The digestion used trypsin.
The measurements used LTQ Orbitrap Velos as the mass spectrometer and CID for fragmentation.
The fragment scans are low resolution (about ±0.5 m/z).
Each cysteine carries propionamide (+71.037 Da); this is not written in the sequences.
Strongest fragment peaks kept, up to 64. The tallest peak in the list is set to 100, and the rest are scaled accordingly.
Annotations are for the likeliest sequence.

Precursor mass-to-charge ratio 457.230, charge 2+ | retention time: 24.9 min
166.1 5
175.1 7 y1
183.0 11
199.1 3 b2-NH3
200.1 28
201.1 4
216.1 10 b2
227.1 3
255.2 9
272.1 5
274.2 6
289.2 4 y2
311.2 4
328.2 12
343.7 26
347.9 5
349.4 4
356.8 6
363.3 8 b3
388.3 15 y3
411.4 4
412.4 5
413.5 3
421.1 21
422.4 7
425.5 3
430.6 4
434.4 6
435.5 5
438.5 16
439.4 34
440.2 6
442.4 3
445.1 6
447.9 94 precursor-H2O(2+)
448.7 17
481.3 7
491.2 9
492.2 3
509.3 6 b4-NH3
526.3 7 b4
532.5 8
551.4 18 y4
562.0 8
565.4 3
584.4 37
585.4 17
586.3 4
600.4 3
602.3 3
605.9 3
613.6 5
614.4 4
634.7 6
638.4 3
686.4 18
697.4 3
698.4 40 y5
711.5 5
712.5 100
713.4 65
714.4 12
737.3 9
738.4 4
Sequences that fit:
1. TNFYVNR, 0.99
Elemental formula: C41H60N12O12; Monoisotopic mass: 912.4454 Da; Cleavages seen: 5 of 6; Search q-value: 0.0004